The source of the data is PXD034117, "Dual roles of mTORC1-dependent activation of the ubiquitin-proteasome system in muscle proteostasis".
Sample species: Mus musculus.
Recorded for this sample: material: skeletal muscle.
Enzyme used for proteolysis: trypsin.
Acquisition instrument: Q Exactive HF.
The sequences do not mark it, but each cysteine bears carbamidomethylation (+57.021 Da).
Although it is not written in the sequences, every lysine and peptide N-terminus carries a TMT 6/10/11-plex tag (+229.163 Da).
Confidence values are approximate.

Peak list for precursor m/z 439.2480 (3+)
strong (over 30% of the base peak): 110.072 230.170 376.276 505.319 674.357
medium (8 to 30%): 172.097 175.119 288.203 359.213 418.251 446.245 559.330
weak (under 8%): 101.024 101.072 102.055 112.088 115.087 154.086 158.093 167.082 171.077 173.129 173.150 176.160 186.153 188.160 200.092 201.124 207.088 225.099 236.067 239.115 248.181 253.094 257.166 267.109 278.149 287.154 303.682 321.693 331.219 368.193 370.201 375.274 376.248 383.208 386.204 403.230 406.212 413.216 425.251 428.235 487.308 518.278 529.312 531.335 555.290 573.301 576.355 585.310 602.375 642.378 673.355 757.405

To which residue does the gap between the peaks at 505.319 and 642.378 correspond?
Taking the difference yields 137.059, in agreement with histidine (H), residue mass 137.059.

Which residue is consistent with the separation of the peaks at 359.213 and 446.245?
Between the peaks lies a gap of 87.032, matching serine (S), for which the residue mass is 87.032.

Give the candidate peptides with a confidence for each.
ESIDHEK
Assignment confidence: confident

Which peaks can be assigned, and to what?
102.055 (E immonium), 110.072 (H immonium), 173.129 (internal SI-CO), 201.124 (internal SI), 225.099 (internal DH-CO), 230.170 (intact tag), 239.115 (internal HE-CO), 253.094 (internal DH), 267.109 (internal HE), 321.693 (y3++), 331.219 (a1+), 359.213 (b1+), 370.201 (y4-H2O++), 376.276 (y1+), 406.212 (b5++), 418.251 (a2+), 428.235 (b2-H2O+), 446.245 (b2+), 487.308 (y2-H2O+), 505.319 (y2+), 531.335 (a3+), 559.330 (b3+), 642.378 (y3+), 674.357 (b4+), 757.405 (y4+)

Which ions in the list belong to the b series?
b1, b2, b3, b4 and b5.

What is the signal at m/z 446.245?
The signal at m/z 446.245 is annotated b2+: the first 2 residues (ES), charge 1+.